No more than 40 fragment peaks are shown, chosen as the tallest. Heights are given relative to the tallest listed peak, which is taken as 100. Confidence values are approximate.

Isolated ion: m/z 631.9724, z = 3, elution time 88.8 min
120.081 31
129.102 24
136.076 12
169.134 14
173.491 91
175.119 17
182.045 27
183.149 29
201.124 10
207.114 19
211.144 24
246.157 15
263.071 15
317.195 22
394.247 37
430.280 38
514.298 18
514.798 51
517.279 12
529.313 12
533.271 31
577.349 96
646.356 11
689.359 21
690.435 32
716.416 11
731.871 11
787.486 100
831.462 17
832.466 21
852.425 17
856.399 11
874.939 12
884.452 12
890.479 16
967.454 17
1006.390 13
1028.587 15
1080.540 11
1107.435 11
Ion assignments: 120.08 is Imm-F | 175.12 is y1 | 183.15 is int. PL-CO | 211.14 is int. PL | 246.16 is y2 | 263.07 is b2 | 317.20 is y3 | 394.25 is y7²⁺ | 430.28 is y4 | 577.35 is y5 | 690.44 is y6 | 787.49 is y7 | 1006.39 is b8 | 1107.44 is b9
Ranking: {"DM(+15.99)QDNKEETPLFLAAR": 0.99}
Cleavages seen: 9 of 15 | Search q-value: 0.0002 | Protein: Neurogenic locus notch homolog protein 2 (NOTCH2, Q04721) | Protein positions: 2004-2019 | Neutral mass: 1892.895 Da

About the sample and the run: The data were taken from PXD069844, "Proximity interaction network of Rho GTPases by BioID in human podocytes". Material from Homo sapiens was analysed. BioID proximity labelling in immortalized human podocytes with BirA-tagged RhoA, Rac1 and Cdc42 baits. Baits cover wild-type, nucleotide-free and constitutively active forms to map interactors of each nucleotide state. Doxycycline-induced BirA-Rho GTPase, 50 uM biotin 16 h, RIPA lysis, streptavidin pulldown, gel stacking band, trypsin digestion, nanoLC 3 h gradient, Orbitrap Fusion HCD, Mascot search. Conditions of this sample: material: immortalized podocytes, streptavidin pulldown; treatment: BioID bait Rac1; genotype: nucleotide-free mutant. The protease here was trypsin. The experiment used Orbitrap Fusion as its mass spectrometer.